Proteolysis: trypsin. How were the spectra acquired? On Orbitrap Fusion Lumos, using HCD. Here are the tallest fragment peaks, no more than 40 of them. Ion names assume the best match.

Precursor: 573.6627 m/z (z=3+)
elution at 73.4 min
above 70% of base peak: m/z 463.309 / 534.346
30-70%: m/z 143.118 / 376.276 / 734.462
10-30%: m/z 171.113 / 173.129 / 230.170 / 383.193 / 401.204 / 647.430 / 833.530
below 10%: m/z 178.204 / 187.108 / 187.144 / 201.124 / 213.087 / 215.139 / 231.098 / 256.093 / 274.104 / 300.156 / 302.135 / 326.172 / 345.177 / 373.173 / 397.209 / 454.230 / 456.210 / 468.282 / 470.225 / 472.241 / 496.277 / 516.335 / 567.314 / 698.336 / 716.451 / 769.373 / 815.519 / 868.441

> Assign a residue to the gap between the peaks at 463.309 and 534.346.
It works out to 71.037, which fits alanine (A) (residue mass 71.037).

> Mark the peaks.
376.276 -> y1 +K[TMT6plex], 463.309 -> y2 +S, 534.346 -> y3 +A, 647.430 -> y4 +L, 734.462 -> y5 +S, 833.530 -> y6 +V, 171.113 -> b2 +GL, 300.156 -> b3 +E, 401.204 -> b4 +T, 516.335 -> y3-H2O, 716.451 -> y5-H2O, 815.519 -> y6-H2O, 383.193 -> b4-H2O, 496.277 -> b5-H2O, 567.314 -> b6-H2O, 769.373 -> b8-H2O, 868.441 -> b9-H2O, 143.118 -> a2, 173.129 -> int. SL-CO, 187.108 -> int. VS, 187.144 -> int. TI-CO, 201.124 -> int. SL, 213.087 -> int. ET-H2O, 215.139 -> int. TI, 231.098 -> int. ET, 256.093 -> int. ASD-H2O, 274.104 -> int. ASD, 302.135 -> int. SDV, 373.173 -> int. ASDV, 230.170 -> cleaved tag

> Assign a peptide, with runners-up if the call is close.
{"GLETIASDVVSLASK[TMT6plex]": "high, 99%"}

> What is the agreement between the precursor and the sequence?
Error -0.1 ppm vs. calculated m/z 573.6628.

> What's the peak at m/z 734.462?
At m/z 734.462 the ion is y5, which denotes the last 5 residues (SLASK), charge 1+.

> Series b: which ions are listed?
b2, b3 and b4.

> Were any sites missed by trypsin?
Zero missed sites.